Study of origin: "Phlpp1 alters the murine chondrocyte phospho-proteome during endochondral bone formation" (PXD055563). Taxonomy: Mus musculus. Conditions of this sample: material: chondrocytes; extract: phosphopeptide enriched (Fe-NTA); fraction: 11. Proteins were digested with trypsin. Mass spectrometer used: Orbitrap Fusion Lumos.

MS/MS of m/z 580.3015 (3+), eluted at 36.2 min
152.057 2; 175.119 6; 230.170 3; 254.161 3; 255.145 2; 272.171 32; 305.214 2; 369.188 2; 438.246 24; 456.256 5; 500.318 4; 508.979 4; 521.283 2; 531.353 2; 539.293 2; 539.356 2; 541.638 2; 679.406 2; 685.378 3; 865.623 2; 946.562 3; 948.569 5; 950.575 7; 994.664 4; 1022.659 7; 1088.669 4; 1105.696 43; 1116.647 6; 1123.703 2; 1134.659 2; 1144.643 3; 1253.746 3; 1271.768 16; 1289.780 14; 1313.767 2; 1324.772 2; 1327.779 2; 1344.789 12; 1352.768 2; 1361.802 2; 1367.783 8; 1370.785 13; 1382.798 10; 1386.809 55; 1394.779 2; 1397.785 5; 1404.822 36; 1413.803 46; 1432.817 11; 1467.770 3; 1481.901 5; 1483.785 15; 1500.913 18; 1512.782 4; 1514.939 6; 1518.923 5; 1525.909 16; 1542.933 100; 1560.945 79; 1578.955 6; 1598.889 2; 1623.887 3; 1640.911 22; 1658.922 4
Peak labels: 175.12 (y1) | 272.17 (y2) | 1022.66 (b3) | 254.16 (y2-18) | 255.15 (y2-17) | 438.25 (y4-98) | 1105.70 (b4-98) | 685.38 (b6-98(2+)) | 865.62 (a2) | 994.66 (a3) | 305.21 (intact tag)
Ranking:
1. (tmtpro)-RK(tmtpro)ET(ph)PS(ph)PR (0.99)
Modified residues: a TMTpro tag on the N-terminus, a TMTpro tag on K2, phosphorylation on T4 and phosphorylation on S6
Molecular formula: C56[13C]14H123N17[15N]4O25P2
Theoretical neutral mass: 1737.8825 Da
Share of listed intensity explained: 18%
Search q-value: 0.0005
Species: Mus musculus
Precursor neutral mass: 1737.883 Da
Residues the ladder does not order: R1-E3, T4-S6